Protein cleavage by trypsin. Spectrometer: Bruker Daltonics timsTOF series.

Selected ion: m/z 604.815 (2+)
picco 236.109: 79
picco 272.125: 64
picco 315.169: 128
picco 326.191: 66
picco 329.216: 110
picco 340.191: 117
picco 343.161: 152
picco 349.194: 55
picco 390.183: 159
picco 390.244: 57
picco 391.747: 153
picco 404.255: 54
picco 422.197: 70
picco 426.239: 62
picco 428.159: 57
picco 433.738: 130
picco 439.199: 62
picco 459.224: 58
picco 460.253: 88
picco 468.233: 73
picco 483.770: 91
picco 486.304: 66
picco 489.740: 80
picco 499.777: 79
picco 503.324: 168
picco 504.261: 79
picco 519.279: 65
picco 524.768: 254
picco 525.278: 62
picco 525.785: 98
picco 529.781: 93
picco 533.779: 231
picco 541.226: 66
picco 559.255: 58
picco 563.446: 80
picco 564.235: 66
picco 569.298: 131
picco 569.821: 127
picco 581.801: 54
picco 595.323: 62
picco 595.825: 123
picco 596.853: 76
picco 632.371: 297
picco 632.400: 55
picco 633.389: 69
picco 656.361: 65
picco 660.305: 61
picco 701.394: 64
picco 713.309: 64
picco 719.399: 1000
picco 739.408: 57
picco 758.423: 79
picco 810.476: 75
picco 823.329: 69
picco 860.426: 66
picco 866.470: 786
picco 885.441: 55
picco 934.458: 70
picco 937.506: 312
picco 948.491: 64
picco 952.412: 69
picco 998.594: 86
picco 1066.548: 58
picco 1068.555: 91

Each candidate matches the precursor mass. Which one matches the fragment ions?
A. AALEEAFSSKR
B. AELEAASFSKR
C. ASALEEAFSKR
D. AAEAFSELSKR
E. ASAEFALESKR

Candidate D. How many b and y ions does each candidate match? 4 for A, 2 for B, 3 for C, 12 for D and 5 for E.

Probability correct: 0.99
Matched peaks:
mz,ion
272.125,b3+
329.216,internal LSK
343.161,b4+
390.244,y3+
433.738,y7++
460.253,y8-H2O++
486.304,y4-NH3+
503.324,y4+
524.768,y9-H2O++
533.779,y9++
559.255,b6-H2O+
569.298,y10++
632.371,y5+
701.394,y6-H2O+
719.399,y6+
866.470,y7+
937.506,y8+
1066.548,y9+